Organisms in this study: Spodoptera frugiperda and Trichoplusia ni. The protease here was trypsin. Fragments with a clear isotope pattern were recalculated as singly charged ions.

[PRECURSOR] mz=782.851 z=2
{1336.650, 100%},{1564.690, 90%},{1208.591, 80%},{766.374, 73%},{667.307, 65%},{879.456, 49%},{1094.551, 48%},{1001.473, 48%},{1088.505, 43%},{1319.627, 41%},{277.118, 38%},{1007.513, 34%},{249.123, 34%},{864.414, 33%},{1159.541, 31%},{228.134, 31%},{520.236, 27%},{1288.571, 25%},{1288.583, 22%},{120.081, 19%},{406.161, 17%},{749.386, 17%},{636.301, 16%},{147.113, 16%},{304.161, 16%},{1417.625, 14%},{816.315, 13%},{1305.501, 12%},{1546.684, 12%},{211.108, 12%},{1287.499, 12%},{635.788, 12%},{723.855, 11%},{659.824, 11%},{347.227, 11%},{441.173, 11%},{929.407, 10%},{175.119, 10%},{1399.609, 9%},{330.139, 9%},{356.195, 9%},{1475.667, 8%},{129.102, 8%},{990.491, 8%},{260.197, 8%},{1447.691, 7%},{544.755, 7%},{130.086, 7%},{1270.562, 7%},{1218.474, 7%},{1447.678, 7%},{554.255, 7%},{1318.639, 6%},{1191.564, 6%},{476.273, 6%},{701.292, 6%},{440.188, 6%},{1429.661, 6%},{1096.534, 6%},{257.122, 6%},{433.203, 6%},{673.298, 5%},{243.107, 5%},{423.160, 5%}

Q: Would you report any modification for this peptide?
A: Yes, the peptide bears carbamidomethylation on C9.

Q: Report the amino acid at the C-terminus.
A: K = lysine.

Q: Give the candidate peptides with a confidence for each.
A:
#1 FEEASHDLC(+57.02)ESLK [confident, 99%]

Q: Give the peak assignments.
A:
mz,ion
147.113,y1
260.197,y2
347.227,y3
476.273,y4
636.301,y5
749.386,y6
864.414,y7
1001.473,y8
1088.505,y9
544.755,y9++
1159.541,y10
1288.583,y11
1417.625,y12
277.118,b2
406.161,b3
701.292,b6
816.315,b7
929.407,b8
1218.474,b10
1305.501,b11
129.102,y1-H2O
130.086,y1-NH3
1270.562,y11-H2O
635.788,y11-H2O++
1399.609,y12-H2O
1287.499,b11-H2O
249.123,a2
673.298,a6
1564.690,precursor
120.081,F immonium